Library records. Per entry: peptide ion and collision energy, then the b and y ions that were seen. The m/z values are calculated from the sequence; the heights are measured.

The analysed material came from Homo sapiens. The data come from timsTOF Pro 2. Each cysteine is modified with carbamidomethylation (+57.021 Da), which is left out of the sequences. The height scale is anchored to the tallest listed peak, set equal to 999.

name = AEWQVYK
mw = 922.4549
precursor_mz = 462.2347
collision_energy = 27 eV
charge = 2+
ProductMz Relative  annotation
=============================
852.425   485       y6
723.382   809       y5
537.303   238       y4
515.225   419       b4
409.245   999       y3
310.176   742       y2
//

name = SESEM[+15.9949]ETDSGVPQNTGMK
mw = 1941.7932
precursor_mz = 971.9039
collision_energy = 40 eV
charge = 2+
ProductMz Relative  annotation
=============================
1234.573  141       y12
1168.431  333       b11
925.309   704       b8
874.445   141       y8
810.282   397       b7
775.377   359       y7
709.234   282       b6
678.324   256       y6
580.192   538       b5
433.157   999       b4
335.175   525       y3
//

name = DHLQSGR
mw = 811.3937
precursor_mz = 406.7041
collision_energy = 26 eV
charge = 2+
ProductMz Relative  annotation
=============================
697.374   81        y6
560.315   999       y5
494.236   92        b4
447.231   469       y4
366.177   307       b3
319.172   286       y3
253.093   492       b2
//

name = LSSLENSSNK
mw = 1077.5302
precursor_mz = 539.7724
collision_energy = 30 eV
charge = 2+
ProductMz Relative  annotation
=============================
878.421   441       y8
791.389   162       y7
731.357   705       b7
530.282   749       b5
435.220   705       y4
348.188   426       y3
261.156   999       y2
//

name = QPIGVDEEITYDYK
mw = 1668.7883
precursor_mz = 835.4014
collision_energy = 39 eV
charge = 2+
ProductMz Relative  annotation
=============================
1175.510  811       y9
1060.483  290       y8
931.441   188       y7
802.398   391       y6
689.314   724       y5
610.320   159       b6
588.266   159       y4
495.293   145       b5
425.203   782       y3
310.176   999       y2
//

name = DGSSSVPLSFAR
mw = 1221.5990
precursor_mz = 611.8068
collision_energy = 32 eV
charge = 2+
ProductMz Relative  annotation
=============================
963.526   91        y9
876.494   203       y8
789.462   191       y7
690.393   999       y6
593.341   41        y5
480.257   249       y4
434.152   245       b5
393.224   95        y3
260.088   216       b3
//

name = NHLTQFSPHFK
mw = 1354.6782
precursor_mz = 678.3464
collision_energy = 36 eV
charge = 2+
ProductMz Relative  annotation
=============================
1104.584  75        y9
991.500   195       y8
890.452   165       y7
828.400   83        b7
762.393   75        y6
741.368   195       b6
615.325   338       y5
594.299   75        b5
528.293   406       y4
466.241   210       b4
431.240   255       y3
365.193   481       b3
294.181   210       y2
252.109   999       b2
//

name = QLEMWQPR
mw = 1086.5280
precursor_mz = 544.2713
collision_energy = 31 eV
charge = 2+
ProductMz Relative  annotation
=============================
959.477   62        y7
846.393   690       y6
717.350   433       y5
586.310   870       y4
502.233   227       b4
400.230   659       y3
371.193   540       b3
272.172   999       y2
242.150   118       b2
//

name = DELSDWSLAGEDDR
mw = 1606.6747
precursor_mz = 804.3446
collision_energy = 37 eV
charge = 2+
ProductMz Relative  annotation
=============================
1250.528  29        y11
1163.496  87        y10
1048.469  24        y9
946.415   53        b8
862.390   180       y8
833.331   112       b7
775.358   158       y7
746.299   53        b6
662.274   187       y6
591.237   224       y5
560.220   78        b5
534.215   109       y4
445.193   85        b4
405.173   126       y3
358.161   999       b3
290.146   53        y2
245.077   119       b2
//

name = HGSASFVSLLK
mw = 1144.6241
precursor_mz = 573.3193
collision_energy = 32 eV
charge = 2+
ProductMz Relative  annotation
=============================
1008.572  661       y10
999.526   162       b10
951.551   621       y9
886.442   702       b9
864.519   378       y8
793.482   310       y7
773.358   594       b8
706.450   135       y6
686.326   486       b7
587.257   999       b6
559.381   688       y5
460.313   540       y4
440.189   297       b5
373.281   554       y3
353.157   324       b4
282.120   554       b3
260.197   513       y2
//

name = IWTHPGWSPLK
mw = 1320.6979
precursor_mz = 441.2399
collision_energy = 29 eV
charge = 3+
ProductMz Relative  annotation
=============================
1022.542  258       y9
878.431   135       b7
784.435   999       y7
687.382   425       y6
630.361   361       y5
538.277   142       b4
483.235   503       b8^2
461.251   155       y8^2
444.282   516       y4
357.250   870       y3
300.171   393       b2
260.197   155       y2
//

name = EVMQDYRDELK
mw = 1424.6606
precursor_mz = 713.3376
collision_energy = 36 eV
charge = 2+
ProductMz Relative  annotation
=============================
1197.557  698       y9
1166.478  396       b9
1066.516  412       y8
1037.436  809       b8
938.458   587       y7
922.409   349       b7
823.431   682       y6
660.367   904       y5
603.244   159       b5
488.217   190       b4
389.239   777       y3
360.159   666       b3
260.197   999       y2
229.118   365       b2
//